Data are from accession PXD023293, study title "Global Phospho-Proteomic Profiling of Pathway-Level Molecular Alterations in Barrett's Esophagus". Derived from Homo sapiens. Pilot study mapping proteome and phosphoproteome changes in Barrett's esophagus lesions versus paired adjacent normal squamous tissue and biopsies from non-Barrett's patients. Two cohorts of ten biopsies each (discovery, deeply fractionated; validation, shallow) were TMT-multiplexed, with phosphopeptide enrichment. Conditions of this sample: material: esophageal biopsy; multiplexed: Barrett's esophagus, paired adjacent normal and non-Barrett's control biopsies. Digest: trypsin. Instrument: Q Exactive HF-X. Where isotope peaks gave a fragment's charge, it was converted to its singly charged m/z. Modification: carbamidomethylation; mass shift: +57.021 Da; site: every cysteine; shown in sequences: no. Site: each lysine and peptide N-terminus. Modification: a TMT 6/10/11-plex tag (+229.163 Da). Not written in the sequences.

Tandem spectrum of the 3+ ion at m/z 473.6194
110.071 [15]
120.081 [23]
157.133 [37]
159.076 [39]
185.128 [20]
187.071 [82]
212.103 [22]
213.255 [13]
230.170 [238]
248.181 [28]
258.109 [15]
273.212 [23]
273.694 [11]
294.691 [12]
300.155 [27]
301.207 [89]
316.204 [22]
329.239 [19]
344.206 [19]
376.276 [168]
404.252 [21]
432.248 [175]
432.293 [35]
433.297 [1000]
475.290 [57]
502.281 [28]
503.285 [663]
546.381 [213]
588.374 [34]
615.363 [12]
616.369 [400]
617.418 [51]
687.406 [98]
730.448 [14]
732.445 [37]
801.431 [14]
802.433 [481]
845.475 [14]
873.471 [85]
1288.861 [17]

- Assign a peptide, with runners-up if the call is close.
  1) AMAIADALGK, 0.99

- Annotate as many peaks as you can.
  157.133 (int. AI-CO), 159.076 (int. AD-CO), 185.128 (int. AI), 187.071 (int. AD), 230.170 (tag ion), 258.109 (int. ADA), 273.212 (a1), 273.694 (y3^2+), 300.155 (int. IAD), 301.207 (b1), 376.276 (y1), 404.252 (a2), 432.248 (b2), 433.297 (y2), 475.290 (a3), 503.285 (b3), 546.381 (y3), 588.374 (a4), 616.369 (b4), 617.418 (y4), 687.406 (b5), 732.445 (y5), 802.433 (b6), 845.475 (a7), 873.471 (b7)

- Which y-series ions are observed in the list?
  y1, y2, y3, y4 and y5.

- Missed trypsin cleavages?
  None.